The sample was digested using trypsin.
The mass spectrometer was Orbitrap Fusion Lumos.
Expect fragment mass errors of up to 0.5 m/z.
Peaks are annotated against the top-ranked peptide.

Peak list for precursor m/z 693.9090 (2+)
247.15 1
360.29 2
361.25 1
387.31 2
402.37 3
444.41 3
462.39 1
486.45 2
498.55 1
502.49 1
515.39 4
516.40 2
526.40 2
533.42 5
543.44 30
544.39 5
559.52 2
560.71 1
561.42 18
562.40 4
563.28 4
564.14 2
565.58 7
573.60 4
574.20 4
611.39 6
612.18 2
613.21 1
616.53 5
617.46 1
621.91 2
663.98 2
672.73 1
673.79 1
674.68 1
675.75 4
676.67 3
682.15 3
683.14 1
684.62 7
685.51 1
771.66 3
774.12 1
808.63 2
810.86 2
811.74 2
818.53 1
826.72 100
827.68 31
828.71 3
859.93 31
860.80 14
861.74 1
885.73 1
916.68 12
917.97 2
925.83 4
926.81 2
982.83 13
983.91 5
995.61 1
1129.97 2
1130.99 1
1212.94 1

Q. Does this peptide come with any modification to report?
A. Nope.

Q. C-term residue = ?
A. Arginine [R].

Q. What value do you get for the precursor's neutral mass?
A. (m/z − 1.00728) × 2 = 1385.803 Da.

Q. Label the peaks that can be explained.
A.
826.72: y8
827.68: y8 13C
543.44: b6-H2O
561.42: b6
982.83: y10
565.58: y11++
533.42: a6
544.39: b6-H2O 13C
983.91: y10 13C
616.53: y6
925.83: y9
562.40: b6 13C
771.66: b8
444.41: b5-H2O
1129.97: y11
926.81: y9 13C
1130.99: y11 13C
617.46: y6 13C

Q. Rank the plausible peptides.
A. GSIFGVPIGGTLLR, probability 0.99

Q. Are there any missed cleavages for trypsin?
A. It has none.

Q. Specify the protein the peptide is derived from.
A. Proteasome subunit beta (SELMODRAFT_227995, D8RI08), residues 126 to 139 (shared; other genes: 1).